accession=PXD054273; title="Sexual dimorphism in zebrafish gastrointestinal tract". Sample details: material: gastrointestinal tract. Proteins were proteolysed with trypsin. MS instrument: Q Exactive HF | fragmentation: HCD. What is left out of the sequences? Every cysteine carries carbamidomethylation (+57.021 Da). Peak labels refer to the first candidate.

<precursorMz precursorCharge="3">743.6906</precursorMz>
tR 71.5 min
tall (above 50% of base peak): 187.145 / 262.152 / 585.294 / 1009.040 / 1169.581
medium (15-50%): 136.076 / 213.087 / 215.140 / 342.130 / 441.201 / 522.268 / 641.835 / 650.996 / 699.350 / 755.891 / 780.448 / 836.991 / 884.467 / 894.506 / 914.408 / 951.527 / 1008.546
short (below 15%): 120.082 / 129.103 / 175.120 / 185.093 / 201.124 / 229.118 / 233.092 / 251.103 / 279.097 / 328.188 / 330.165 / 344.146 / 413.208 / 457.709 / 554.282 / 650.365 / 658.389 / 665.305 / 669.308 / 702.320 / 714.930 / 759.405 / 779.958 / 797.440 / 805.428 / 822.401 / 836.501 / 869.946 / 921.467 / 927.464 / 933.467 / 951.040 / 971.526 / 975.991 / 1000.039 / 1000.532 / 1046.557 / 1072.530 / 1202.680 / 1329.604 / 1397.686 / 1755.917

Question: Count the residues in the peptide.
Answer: Residue count: 19.

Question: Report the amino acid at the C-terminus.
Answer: Arginine, written R.

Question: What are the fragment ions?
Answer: 120.08 (immonium F), 136.08 (immonium Y), 175.12 (y1), 251.10 (a2), 279.10 (b2), 328.19 (int. VLD), 342.13 (int. PDE), 344.15 (int. DEV), 441.20 (int. PDEV), 522.27 (y4), 554.28 (int. PDEVL), 585.29 (y10^2), 641.84 (y11^2), 650.37 (y5), 651.00 (y17^3), 669.31 (int. PDEVLD), 699.35 (y12^2), 755.89 (y13^2), 797.44 (y6), 805.43 (y14^2), 869.95 (y15^2), 884.47 (y7), 927.46 (y16^2), 975.99 (y17^2), 1072.53 (y9), 1169.58 (y10), 1397.69 (y12)

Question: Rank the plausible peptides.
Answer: YDPDEVLDLPGMSFKPSYR, probability 99%